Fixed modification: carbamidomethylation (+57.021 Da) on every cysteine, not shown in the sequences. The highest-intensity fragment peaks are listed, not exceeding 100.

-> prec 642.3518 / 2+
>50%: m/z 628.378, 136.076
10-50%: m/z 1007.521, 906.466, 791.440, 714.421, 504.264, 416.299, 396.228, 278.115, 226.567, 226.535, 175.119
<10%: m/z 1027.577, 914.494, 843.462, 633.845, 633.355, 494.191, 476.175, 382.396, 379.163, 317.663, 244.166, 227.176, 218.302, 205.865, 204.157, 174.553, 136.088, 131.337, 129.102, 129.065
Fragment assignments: 175.119 (y1+); 714.421 (y6+); 843.462 (y7+); 914.494 (y8+); 1027.577 (y9+); 633.355 (precursor-H2O++); 633.845 (precursor-NH3++)
Match: QQLAEPIVTER
Estimated probability: 0.90
Other possibilities: none
Mods: none
Theoretical neutral mass: 1282.6881 Da
Explained intensity: 13%
Bonds covered: 5 of 10
From protein: glycine--tRNA ligase (FOMPIDRAFT_1112855, S8EPC4)
Residues: 410-420
Precursor neutral mass: 1282.689 Da
Order not fixed by the main ion series: P6-E10

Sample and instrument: This one is from Fomitopsis pinicola. The proteins were cleaved with trypsin. Instrument = Orbitrap Exploris 480.